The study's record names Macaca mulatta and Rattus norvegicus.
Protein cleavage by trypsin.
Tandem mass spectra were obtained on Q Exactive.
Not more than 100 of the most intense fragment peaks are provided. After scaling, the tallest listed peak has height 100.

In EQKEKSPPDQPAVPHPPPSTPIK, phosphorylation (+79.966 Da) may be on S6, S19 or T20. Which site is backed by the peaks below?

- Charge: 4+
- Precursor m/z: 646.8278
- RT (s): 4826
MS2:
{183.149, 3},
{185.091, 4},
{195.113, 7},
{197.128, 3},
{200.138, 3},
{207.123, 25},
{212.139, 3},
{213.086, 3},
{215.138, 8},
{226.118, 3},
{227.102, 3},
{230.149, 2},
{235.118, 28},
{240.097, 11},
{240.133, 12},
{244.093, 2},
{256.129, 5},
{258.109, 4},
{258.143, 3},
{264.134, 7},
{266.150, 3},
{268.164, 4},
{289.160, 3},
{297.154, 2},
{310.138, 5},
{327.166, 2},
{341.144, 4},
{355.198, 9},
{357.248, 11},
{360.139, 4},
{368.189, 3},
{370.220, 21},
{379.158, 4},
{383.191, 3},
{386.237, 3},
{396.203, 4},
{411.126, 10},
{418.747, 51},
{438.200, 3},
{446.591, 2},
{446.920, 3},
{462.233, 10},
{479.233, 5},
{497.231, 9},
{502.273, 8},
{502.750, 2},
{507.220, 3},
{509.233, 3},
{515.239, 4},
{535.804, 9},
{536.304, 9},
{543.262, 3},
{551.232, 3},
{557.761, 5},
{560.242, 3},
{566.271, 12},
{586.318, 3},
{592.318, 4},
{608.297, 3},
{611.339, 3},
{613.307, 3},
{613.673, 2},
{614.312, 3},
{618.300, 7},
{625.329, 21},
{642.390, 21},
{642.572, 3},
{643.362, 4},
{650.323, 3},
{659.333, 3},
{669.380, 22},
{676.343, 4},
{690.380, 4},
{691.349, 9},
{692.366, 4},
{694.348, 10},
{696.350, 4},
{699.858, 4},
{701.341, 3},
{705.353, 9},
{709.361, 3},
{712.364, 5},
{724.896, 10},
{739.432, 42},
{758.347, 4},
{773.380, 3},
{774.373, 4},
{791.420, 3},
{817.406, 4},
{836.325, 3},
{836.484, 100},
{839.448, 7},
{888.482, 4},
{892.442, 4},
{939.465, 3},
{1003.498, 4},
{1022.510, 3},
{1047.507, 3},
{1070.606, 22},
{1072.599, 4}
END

The assignment to S6 agrees with y8^2 at 418.747, y7 at 739.432 and y8 at 836.484, while the assignment to S19 does not. Judged by y8^2 at 418.747, y7 at 739.432 and y8 at 836.484, the fit is to S6 and not to T20. It is on S6, making the peptide EQKEKS(+79.97)PPDQPAVPHPPPSTPIK.

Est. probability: 0.99
Identified fragments:
185.091,b3-NH3^2
195.113,PP internal
197.128,VP internal
207.123,PH-CO internal
213.086,PD internal
226.118,QP internal
230.149,KE-CO internal
235.118,PH internal
240.097,b2-H2O
240.133,KE-H2O internal
244.093,DQ internal
258.109,b2
258.143,KE internal
268.164,PAV internal
297.154,QPA internal
310.138,PPD internal
341.144,PDQ internal
357.248,y3
368.189,b3-H2O
370.220,y7^2
383.191,PPST internal
386.237,KEK internal
418.747,y8^2
438.200,PPDQ internal
446.591,y13^3
497.231,b4-H2O
502.273,PAVPH internal
509.233,PDQPA internal
515.239,b4
535.804,y10^2
536.304,y10^2 isotope
551.232,b9-H2O^2
560.242,b9^2
592.318,y17^3
613.307,PHPPPS internal
625.329,b5-H2O
642.390,y6
642.572,precursor-NH3^4
659.333,b12-H3PO4^2
669.380,y13^2
712.364,b6-H3PO4
724.896,y14-NH3^2
739.432,y7
836.484,y8
839.448,y16^2
1070.606,y10